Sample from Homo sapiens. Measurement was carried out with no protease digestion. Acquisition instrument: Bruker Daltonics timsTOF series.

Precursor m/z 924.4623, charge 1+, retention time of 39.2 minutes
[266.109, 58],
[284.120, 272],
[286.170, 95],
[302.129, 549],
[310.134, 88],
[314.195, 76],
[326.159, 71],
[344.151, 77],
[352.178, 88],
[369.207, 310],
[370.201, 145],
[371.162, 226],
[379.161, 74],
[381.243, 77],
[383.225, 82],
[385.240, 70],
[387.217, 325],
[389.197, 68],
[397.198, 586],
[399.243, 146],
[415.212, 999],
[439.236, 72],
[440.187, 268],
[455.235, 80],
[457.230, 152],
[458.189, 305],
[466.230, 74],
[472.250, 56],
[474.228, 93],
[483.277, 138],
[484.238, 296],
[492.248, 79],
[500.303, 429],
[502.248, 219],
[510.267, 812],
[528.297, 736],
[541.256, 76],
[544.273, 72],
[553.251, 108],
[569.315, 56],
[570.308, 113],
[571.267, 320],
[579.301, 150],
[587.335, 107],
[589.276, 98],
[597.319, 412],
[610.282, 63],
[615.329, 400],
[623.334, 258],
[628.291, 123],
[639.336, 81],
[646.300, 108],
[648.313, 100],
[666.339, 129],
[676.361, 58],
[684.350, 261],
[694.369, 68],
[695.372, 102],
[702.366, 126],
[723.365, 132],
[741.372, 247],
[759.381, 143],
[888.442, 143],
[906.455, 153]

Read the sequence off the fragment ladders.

The precursor appears at m/z 924.4623 with charge 1+; its neutral mass is 923.455 Da.

From a start of water plus a proton (19.018), the y ions read from the C-terminal end:
y ion 310.134: +291.116 = a gap consistent with Q + Y
y ion 623.334: +313.200 = a gap, not read here
y ion 694.369: +71.035 = A
MH+ exceeds the last y ion by 230.09, corresponding to a gap consistent with E + T, or M + V

Take a proton (1.007) as the start and read the b series from the N-terminus:
b ion 302.129: +301.122 = a gap consistent with D + W
b ion 415.212: +113.083 = L/I
b ion 528.297: +113.085 = L/I
b ion 615.329: +87.032 = S
b ion 702.366: +87.037 = S
b ion 759.381: +57.015 = G
(MH+ - H2O) less the final b ion: 147.07 = F

These steps get as far as [230.09]ALLSSGF, leaving the gaps open. Any L could be I.

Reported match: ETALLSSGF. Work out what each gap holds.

The gap of 230.09 is ET, calculated 230.090.
The whole peptide comes to 923.460 Da, against 923.455 measured.

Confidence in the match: 0.99
Marked peaks: 415.212 [b4]; 528.297 [b5]; 397.198 [b4-H2O]; 302.129 [b3]; 500.303 [a5]; 597.319 [b6-H2O]; 615.329 [b6]; 387.217 [a4]; 684.350 [b7-H2O]; 623.334 [y6]; 741.372 [b8-H2O]; 906.455 [prec-H2O]; 759.381 [b8]; 702.366 [b7]; 587.335 [a6]; 286.170 [int. TAL]; 310.134 [y3]; 492.248 [y5-H2O]; 379.161 [y4-H2O]; 385.240 [int. ALLS]; 694.369 [y7]; 676.361 [y7-H2O]